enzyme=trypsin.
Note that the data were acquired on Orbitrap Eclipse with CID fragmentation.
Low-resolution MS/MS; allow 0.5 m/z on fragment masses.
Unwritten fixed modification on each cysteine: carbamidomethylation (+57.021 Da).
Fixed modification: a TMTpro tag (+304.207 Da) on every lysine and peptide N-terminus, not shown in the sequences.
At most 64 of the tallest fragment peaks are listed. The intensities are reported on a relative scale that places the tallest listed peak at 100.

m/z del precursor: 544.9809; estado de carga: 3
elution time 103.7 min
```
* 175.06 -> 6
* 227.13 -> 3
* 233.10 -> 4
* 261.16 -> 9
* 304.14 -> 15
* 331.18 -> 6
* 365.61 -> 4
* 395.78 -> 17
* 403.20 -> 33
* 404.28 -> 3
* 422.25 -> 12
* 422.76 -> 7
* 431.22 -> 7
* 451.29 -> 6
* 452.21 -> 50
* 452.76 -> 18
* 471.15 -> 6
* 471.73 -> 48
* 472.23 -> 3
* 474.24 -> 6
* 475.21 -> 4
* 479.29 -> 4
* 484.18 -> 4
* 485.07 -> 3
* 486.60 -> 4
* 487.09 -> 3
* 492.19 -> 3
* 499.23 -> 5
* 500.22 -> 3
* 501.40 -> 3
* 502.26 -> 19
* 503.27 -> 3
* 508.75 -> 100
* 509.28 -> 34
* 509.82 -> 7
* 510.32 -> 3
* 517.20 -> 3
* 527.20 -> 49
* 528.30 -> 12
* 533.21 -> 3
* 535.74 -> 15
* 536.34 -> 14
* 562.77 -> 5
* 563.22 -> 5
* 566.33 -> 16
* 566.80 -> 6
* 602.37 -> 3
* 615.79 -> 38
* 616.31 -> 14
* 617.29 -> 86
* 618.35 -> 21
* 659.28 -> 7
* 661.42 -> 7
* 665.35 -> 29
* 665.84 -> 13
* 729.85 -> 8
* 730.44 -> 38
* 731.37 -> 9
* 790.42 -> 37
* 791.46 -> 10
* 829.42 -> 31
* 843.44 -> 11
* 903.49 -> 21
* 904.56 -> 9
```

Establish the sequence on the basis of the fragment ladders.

Precursor: m/z 544.9809; charge: 3+; neutral mass: 1631.921 Da.

Reading from the C-terminal end, the y series starts at water plus a proton (19.018):
y1 175.06: +156.04 = R
y2 304.14: +129.08 = E
y3 403.20: +99.06 = V
y4 502.26: +99.06 = V
y5 617.29: +115.03 = D
y7 843.44: +226.15 = a gap consistent with E + P, or L/I + L/I
The gap from the last y ion to the whole peptide (MH+) is 789.49, which corresponds to residues left unassigned

b ladder (N-terminus first), start = proton (1.007):
b ion 661.42: +660.41 = residues left unassigned
b ion 790.42: +129.00 = E
b ion 903.49: +113.07 = L/I

Joining the ladders at b 903.49 and y 617.29: 113.16 = L/I

Partial sequence: <gap 660.41>ELLDVVER. Mass does not tell L from I, so L stands for either.

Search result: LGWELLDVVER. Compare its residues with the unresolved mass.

- [+304.2071]-LGW: calculated 660.392, observed 660.41
The peptide's calculated mass is 1631.921 Da.

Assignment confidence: 0.99
What each peak is: 175.06 y1, 304.14 y2, 365.61 y6++, 395.78 b4++, 403.20 y3, 404.28 y3 isotope, 422.25 y7++, 452.21 b5++, 502.26 y4, 503.27 y4 isotope, 508.75 b6++, 566.33 b7++, 615.79 b8++, 617.29 y5, 618.35 y5 isotope, 661.42 b3, 665.35 b9++, 729.85 b10++, 790.42 b4, 791.46 b4 isotope, 843.44 y7, 903.49 b5, 904.56 b5 isotope